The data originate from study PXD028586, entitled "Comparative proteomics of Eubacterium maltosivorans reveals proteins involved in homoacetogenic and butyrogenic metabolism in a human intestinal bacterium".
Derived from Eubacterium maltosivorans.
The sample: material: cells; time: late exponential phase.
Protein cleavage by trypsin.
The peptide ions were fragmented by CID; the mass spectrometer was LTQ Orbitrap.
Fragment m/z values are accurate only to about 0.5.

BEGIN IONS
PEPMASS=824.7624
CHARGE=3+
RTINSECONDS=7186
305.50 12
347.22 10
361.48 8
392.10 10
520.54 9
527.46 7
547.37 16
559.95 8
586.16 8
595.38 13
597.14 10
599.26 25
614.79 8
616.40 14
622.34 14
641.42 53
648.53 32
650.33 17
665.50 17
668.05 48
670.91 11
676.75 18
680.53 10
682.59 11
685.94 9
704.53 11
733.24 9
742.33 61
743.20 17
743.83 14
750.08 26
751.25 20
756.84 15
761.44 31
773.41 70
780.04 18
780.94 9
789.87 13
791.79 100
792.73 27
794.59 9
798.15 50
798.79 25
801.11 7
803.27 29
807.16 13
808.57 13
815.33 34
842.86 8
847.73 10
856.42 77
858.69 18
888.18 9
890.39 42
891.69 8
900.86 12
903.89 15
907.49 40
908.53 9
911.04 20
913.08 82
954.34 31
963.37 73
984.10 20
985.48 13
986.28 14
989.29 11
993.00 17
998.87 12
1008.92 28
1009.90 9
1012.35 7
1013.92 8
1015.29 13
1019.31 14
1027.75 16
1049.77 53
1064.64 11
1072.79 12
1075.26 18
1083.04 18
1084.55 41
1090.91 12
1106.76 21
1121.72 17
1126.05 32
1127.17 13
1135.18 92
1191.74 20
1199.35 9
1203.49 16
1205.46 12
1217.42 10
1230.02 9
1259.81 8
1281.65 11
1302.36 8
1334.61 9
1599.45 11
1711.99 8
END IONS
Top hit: EIGRPLPFGDAQAMVELTELTGK 0.99
Modifications: none; Molecular formula: C109H178N28O35S; Calculated mass: 2471.2730 Da; From protein: Aldehyde ferredoxin oxidoreductase (CPZ25_002030, A0A4P9C438); Position in protein: 370-392; Organism: Eubacterium maltosivorans; Order not shown by the fragments: E1-R4, P5-Q12, E19-L20, G22-K23
Labelled peaks:
y5 547.37
b12++ 641.42
y6 648.53
b13-H2O++ 668.05
b13++ 676.75
b14++ 742.33
y7 761.44
b15++ 791.79
b16++ 856.42
y8 890.39
y17++ or b17-H2O++ 903.89
b17++ 913.08
b18++ 963.37
y19++ 1008.92
b10-H2O 1064.64
b20++ 1084.55
b21-H2O++ 1126.05
b21++ 1135.18
y11 1191.74
b12 1281.65
b16 1711.99